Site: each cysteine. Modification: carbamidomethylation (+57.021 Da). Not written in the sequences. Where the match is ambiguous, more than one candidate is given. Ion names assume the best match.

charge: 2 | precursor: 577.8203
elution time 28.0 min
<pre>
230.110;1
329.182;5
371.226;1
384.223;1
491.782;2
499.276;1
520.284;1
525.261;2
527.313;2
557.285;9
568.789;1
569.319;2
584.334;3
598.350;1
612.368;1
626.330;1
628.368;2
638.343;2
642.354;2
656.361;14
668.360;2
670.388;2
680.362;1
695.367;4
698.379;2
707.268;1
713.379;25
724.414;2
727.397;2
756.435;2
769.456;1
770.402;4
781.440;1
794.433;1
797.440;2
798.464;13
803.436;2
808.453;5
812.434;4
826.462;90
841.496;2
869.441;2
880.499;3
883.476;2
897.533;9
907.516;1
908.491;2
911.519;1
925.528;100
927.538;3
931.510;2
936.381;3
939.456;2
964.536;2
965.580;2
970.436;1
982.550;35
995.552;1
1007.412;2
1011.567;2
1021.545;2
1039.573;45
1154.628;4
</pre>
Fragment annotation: 230.110 = y3; 329.182 = y4; 499.276 = y6; 598.350 = y7; 727.397 = y8; 557.285 = b5; 656.361 = b6; 713.379 = b7; 826.462 = b8; 925.528 = b9; 982.550 = b10; 491.782 = b10^2; 1039.573 = b11; 520.284 = b11^2; 638.343 = b6-18; 695.367 = b7-18; 808.453 = b8-18; 907.516 = b9-18; 908.491 = b9-17; 964.536 = b10-18; 1021.545 = b11-18; 798.464 = a8; 897.533 = a9; 569.319 = precursor-17^2; 1154.628 = precursor
Interpretation: KGELEVGIVGGP - 0.99
Elemental formula: C51H87N13O17
Theoretical neutral mass: 1153.6343 Da
Explained intensity: 84%
Bond coverage: 8 of 11
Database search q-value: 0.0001
From protein: Proteasome alpha-type subunits domain-containing protein (PDIGIT_LOCUS7254, A0A9W4UE19)
Organism: Periconia digitata

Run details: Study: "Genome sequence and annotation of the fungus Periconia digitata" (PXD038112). Material from Periconia digitata was analysed. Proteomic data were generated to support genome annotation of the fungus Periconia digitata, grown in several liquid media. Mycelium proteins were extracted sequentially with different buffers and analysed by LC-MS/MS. Recorded for this sample: strain: Y3 (CNCM I-4278); material: mycelium. The peptides come from proteins digested with trypsin. For these measurements the instrument was timsTOF Pro.